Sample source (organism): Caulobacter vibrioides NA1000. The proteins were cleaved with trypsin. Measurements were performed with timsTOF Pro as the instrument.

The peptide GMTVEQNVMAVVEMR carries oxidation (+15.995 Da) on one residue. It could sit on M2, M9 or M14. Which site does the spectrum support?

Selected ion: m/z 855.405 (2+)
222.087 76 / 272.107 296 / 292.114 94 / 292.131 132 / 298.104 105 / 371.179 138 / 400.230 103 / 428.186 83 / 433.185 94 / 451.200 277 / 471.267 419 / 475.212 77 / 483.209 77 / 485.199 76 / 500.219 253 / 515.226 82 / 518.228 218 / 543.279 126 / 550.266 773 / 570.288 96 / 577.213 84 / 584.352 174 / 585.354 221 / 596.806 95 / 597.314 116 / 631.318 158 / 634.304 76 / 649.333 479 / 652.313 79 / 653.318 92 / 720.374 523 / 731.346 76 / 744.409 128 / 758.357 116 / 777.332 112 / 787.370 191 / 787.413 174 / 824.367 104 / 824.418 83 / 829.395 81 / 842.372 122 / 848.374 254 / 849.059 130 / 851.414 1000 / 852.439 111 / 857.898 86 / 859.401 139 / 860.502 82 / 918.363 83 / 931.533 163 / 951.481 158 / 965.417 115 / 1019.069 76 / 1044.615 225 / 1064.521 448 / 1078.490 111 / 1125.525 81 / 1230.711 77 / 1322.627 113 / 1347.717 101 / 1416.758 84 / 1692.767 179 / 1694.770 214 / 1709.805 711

A modification at M14 accounts for y4 at 550.266, y5 at 649.333 and y6 at 720.374, whereas one at M9 does not. For y4 at 550.266, y6 at 720.374 and y7 at 851.414, M14 gives a match and placement on M2 gives none. The location is M14: GMTVEQNVMAVVEM[Oxidation]R.

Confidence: very high, 99%
Ion assignments: y3 at 451.200; y4 at 550.266; y5 at 649.333; y6 at 720.374; y7 at 851.414; y9 at 1064.521; b5 at 518.228; b8 at 859.401; y3-18 at 433.185; y5-18 at 631.318; y7-64 at 787.413; y11-18^2 at 652.313; b3-18 at 272.107; b4-18 at 371.179; b5-18 at 500.219; b8-17 at 842.372; precursor at 1709.805
Probable second peptide in the scan: YQADGELAYILAPQR, charge 2, m/z 854.44; its peaks: b2 at 292.131; y3 at 400.230; y4 at 471.267; y5 at 584.352; y7 at 860.502; y8 at 931.533; y13 at 1416.758